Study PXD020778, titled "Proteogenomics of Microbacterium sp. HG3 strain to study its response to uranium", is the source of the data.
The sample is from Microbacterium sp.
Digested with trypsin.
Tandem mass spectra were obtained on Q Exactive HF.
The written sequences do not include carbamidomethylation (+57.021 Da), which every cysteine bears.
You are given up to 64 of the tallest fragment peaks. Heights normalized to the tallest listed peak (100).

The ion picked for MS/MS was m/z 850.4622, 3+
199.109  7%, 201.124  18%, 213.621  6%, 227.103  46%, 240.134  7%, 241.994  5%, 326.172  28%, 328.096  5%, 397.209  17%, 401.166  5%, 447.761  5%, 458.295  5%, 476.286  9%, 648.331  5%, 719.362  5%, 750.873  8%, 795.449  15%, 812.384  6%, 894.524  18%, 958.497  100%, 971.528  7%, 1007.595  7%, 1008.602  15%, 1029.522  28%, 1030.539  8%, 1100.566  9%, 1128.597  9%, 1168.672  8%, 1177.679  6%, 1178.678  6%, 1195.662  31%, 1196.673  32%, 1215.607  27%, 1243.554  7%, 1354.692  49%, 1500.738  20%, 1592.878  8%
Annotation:
| m/z | ion |
|---|---|
| 958.50 | y10 |
| 1354.69 | y14 |
| 227.10 | int. PE |
| 1196.67 | b11 iso1 |
| 1195.66 | b11 |
| 326.17 | int. PEV |
| 1029.52 | y11 |
| 201.12 | int. TV |
| 894.52 | b8 |
| 397.21 | int. PEVA |
| 795.45 | b7 |
| 1128.60 | y12 |
| 476.29 | y4 |
| 1007.60 | b9 |
| 240.13 | int. APA |
| 971.53 | b20-NH3++ |
| 199.11 | int. TP |
| 1178.68 | b11-H2O iso1 |
| 1177.68 | b11-H2O |
| 447.76 | b8++ |
| 648.33 | y6 |
| 719.36 | y7 |
First choice: RTSHITVVLSTPEVAPAAAGDSNKK
Confidence: strong, 90%
Monoisotopic mass: 2548.3609 Da; Precursor error: +1.5 ppm; Intensity explained: 76%; Bonds covered: 10 of 24; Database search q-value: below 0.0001